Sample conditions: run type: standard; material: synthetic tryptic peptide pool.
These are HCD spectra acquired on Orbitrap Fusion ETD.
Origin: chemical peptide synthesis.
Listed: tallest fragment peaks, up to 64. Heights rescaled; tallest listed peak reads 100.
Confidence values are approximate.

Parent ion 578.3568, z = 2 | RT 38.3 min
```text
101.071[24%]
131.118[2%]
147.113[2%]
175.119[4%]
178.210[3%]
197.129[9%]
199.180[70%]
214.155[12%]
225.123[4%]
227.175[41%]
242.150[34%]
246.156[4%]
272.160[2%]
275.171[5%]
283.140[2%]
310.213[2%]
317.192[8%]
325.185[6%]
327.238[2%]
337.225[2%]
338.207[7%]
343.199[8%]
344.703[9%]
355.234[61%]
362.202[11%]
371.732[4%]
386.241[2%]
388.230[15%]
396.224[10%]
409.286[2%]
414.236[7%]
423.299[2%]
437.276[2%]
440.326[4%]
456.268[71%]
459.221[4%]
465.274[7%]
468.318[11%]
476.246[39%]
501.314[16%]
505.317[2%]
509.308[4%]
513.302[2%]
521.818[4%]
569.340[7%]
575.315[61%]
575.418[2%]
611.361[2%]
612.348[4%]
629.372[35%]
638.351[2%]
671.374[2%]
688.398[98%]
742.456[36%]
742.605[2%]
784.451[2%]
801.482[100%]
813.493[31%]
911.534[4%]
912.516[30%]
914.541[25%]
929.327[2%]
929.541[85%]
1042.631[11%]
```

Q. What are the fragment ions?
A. 801.482 [y8], 688.398 [y7], 929.541 [y9], 456.268 [y9-H2O++], 199.180 [a2], 355.234 [b3], 575.315 [y6], 227.175 [b2], 476.246 [y5], 912.516 [y9-NH3], 101.071 [immonium Q], 468.318 [b4], 1042.631 [y10], 362.202 [y4], 344.703 [y7++], 338.207 [b3-NH3], 465.274 [y9++], 275.171 [y3], 911.534 [y9-H2O], 459.221 [y5-NH3], 521.818 [y10++], 440.326 [a4], 513.302 [y10-NH3++], 327.238 [a3], 337.225 [b3-H2O], 147.113 [y1], 784.451 [y8-NH3], 671.374 [y7-NH3]

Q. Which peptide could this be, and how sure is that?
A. ILQILVNSGAK, secure, 99%
Further peaks fit a co-eluting peptide: AGLTALQLAAAR, charge 2, m/z 578.35; its peaks: 175.119 [y1], 242.150 [b3], 246.156 [y2], 317.192 [y3], 343.199 [b4], 388.230 [y4], 414.236 [b5], 501.314 [y5], 629.372 [y6], 742.456 [y7], 813.493 [y8], 914.541 [y9]